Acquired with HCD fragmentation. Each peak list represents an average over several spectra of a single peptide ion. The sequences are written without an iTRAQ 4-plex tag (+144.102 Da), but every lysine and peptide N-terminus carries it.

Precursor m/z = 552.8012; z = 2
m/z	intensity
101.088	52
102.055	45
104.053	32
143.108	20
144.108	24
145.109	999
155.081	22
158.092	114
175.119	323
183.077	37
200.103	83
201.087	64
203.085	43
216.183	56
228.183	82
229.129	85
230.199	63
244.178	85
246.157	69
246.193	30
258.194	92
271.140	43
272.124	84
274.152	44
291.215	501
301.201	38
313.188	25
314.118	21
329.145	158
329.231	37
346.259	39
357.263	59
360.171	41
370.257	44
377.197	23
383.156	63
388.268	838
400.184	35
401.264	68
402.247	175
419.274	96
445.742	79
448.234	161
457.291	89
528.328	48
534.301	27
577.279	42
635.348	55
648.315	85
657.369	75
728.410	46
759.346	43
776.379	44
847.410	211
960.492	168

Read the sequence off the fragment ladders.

Charge 2+ and m/z 552.8012 put the neutral mass of the precursor at 1103.588 Da.

y series from the C-terminal end, starting value H2O + H+ (19.018):
y1 175.119: +156.101 = R
y2 246.157: +71.038 = A
y3 377.197: +131.040 = M
y4 448.234: +71.037 = A
y5 577.279: +129.045 = E
y6 648.315: +71.036 = A
y7 776.379: +128.064 = Q
y8 847.410: +71.031 = A
From the final y ion to the whole peptide (MH+): 257.19 = L/I with the terminal +144.10

b series from the N-terminal end, starting value H+ (1.007):
b1 258.194: +257.187 = L/I with the terminal +144.10
b2 329.231: +71.037 = A
b3 457.291: +128.060 = Q
b4 528.328: +71.037 = A
b5 657.369: +129.041 = E
b6 728.410: +71.041 = A
MH+ less water exceeds the last b ion by 358.17, corresponding to a gap, left open

The sequence assigned to this spectrum is IAQAEAMAR, and its computed mass is 1103.588 Da. Note that the steps do not separate L from I.

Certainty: secure
Ions assigned:
175.12	y1+
246.16	y2+
377.20	y3+
448.23	y4+
577.28	y5+
648.32	y6+
776.38	y7+
847.41	y8+
258.19	b1+
329.23	b2+
457.29	b3+
528.33	b4+
657.37	b5+
728.41	b6+
158.09	y1-NH3+
229.13	y2-NH3+
360.17	y3-NH3+
759.35	y7-NH3+
230.20	a1+
271.14	int. AQA
272.12	int. AEA
329.15	int. QAE
400.18	int. AQAE
102.06	immonium E
104.05	immonium M
145.11	intact tag